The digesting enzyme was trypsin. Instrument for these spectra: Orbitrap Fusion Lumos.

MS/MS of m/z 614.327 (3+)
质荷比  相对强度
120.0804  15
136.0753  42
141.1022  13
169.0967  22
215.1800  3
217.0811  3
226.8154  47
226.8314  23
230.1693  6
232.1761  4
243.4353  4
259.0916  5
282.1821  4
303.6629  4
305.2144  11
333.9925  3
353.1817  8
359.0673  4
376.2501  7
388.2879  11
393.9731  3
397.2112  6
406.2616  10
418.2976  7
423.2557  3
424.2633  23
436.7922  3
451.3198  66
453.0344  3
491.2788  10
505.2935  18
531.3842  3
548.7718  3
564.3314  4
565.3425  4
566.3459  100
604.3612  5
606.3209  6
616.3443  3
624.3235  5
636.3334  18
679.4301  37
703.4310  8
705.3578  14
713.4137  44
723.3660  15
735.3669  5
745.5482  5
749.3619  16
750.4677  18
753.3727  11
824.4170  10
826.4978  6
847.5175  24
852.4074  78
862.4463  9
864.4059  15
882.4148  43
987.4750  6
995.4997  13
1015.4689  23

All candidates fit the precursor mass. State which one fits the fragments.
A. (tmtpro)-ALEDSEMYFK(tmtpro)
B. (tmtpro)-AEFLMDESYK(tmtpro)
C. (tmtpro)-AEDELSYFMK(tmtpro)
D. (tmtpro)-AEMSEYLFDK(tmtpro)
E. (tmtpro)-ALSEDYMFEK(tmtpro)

Chosen: D ((tmtpro)-AEMSEYLFDK(tmtpro)).

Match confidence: confident, 99%
What each peak is: y2 at 566.35 | b5 at 852.41 | y1 at 451.32 | y3 at 713.41 | immonium Y at 136.08 | b6 at 1015.47 | b2 at 505.29 | b3 at 636.33 | b4 at 723.37 | immonium F at 120.08 | b4-18 at 705.36 | cleaved tag at 305.21 | a5 at 824.42 | b1 at 376.25 | a6 at 987.48 | y4 at 826.50 | int SE at 217.08